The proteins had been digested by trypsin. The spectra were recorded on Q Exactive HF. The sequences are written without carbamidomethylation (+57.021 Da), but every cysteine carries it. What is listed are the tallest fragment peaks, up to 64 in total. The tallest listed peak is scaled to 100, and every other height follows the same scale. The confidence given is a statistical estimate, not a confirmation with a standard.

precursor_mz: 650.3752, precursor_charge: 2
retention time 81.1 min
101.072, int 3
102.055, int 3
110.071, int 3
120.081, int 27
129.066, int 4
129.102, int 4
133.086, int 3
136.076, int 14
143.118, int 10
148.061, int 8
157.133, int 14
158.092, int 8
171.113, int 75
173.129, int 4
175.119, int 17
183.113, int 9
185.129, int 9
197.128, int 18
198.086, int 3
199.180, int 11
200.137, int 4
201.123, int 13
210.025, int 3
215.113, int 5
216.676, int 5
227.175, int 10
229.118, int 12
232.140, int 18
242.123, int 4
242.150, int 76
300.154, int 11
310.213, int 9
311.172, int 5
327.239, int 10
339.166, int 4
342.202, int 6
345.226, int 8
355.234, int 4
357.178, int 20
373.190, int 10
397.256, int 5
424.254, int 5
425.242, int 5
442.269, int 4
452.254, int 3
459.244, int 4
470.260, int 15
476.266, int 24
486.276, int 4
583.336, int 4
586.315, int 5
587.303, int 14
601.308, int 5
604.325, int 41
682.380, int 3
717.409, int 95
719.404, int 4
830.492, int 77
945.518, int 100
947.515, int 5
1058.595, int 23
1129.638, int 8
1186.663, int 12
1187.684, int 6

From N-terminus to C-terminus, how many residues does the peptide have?
The peptide has 12 residues.

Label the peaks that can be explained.
| m/z | ion |
|---|---|
| 101.072 | imm(Q) |
| 129.066 | internal GA |
| 143.118 | a2 |
| 157.133 | internal AL-CO |
| 158.092 | y1-NH3 |
| 171.113 | b2 |
| 175.119 | y1 |
| 185.129 | internal AL |
| 199.180 | internal IL-CO |
| 201.123 | internal LD-CO |
| 215.113 | y2-NH3 |
| 227.175 | internal IL |
| 229.118 | internal LD |
| 232.140 | y2 |
| 242.150 | b3 |
| 300.154 | internal ALD |
| 327.239 | a4 |
| 342.202 | internal LDI |
| 345.226 | y3 |
| 355.234 | b4 |
| 357.178 | internal GALD |
| 373.190 | internal LQM |
| 442.269 | a5 |
| 452.254 | b5-H2O |
| 470.260 | b5 |
| 476.266 | y4 |
| 486.276 | internal ILQM |
| 587.303 | y5-NH3 |
| 604.325 | y5 |
| 717.409 | y6 |
| 830.492 | y7 |
| 945.518 | y8 |
| 1058.595 | y9 |
| 1129.638 | y10 |
| 1186.663 | y11 |

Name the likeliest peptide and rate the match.
  LGALDILQMLGR (prob. 0.99)

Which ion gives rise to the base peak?
It is y8 at m/z 945.518: the last 8 residues (DILQMLGR), charge 1+.

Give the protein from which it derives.
U5 small nuclear ribonucleoprotein 200 kDa helicase (Snrnp200, Q6P4T2), residues 844 to 855.

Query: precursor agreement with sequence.
Theory gives m/z 650.3763; the error is then -1.7 ppm.